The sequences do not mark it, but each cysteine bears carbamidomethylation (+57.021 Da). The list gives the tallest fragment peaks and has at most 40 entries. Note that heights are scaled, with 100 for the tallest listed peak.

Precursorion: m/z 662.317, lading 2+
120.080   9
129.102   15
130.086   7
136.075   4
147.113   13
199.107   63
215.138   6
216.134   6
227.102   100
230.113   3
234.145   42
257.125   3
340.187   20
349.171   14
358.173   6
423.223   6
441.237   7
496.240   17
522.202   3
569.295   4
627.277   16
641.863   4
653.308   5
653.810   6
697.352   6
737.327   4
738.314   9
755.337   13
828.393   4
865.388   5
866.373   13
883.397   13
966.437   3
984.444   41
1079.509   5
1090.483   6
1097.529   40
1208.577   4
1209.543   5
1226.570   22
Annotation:
m/z 147.113: y1
m/z 234.145: y2
m/z 349.171: y3
m/z 496.240: y4
m/z 627.277: y5
m/z 755.337: y6
m/z 883.397: y7
m/z 984.444: y8
m/z 1097.529: y9
m/z 1226.570: y10
m/z 227.102: b2
m/z 340.187: b3
m/z 441.237: b4
m/z 569.295: b5
m/z 697.352: b6
m/z 828.393: b7
m/z 1090.483: b9
m/z 129.102: y1-H2O
m/z 130.086: y1-NH3
m/z 216.134: y2-H2O
m/z 737.327: y6-H2O
m/z 738.314: y6-NH3
m/z 865.388: y7-H2O
m/z 866.373: y7-NH3
m/z 966.437: y8-H2O
m/z 1079.509: y9-H2O
m/z 1209.543: y10-NH3
m/z 423.223: b4-H2O
m/z 199.107: a2
m/z 653.308: prec-H2O++
m/z 215.138: LT internal
m/z 230.113: TQ internal
m/z 257.125: QQ internal
m/z 358.173: TQQ internal
m/z 522.202: QMFD internal
m/z 120.080: immonium F
m/z 653.810: prec-H2O++ iso1
Assignment: PELTQQMFDSK, probability 99%
Mods: none | Formula: C57H90N14O20S | Monoisotopic mass: 1322.6177 Da | Stretches of unproven order: none

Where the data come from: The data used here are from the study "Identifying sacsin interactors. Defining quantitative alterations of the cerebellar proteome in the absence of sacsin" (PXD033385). The study's record names Homo sapiens and Mus musculus. Sample details: strain: C57BL/6; material: cerebellum; genotype: wild type; extract: whole tissue lysate (8 M urea); method: Orbitrap Exploris 480. Protein digestion was performed with trypsin. The technique used to fragment the peptides was HCD.